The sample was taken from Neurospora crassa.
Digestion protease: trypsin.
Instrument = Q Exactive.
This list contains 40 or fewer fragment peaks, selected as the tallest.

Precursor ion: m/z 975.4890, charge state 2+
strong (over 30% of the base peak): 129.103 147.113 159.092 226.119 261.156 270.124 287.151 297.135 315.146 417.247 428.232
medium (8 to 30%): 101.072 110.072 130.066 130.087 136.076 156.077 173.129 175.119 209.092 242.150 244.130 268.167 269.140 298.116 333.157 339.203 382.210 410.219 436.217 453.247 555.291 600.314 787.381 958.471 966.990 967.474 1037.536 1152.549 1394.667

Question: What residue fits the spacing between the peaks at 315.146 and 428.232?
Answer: Here the gap is 113.086, a match for leucine or isoleucine (L/I) with its residue mass of 113.084.

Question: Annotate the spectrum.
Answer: 147.11 y1 +K; 261.16 y2 +N; 417.25 y4 +GV; 1037.54 y9; 1152.55 y10 +D; 315.15 b2 +QW; 428.23 b3 +L; 129.10 y1-H2O; 130.09 y1-NH3; 244.13 y2-NH3; 297.14 b2-H2O; 298.12 b2-NH3; 410.22 b3-H2O; 787.38 b13-NH3^2; 101.07 a1; 287.15 a2; 966.99 prec-NH3^2; 242.15 LQ internal; 136.08 immonium Y; 159.09 immonium W

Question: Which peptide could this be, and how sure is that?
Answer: QWLQEIDRYATEGVNK [near certain, 99%]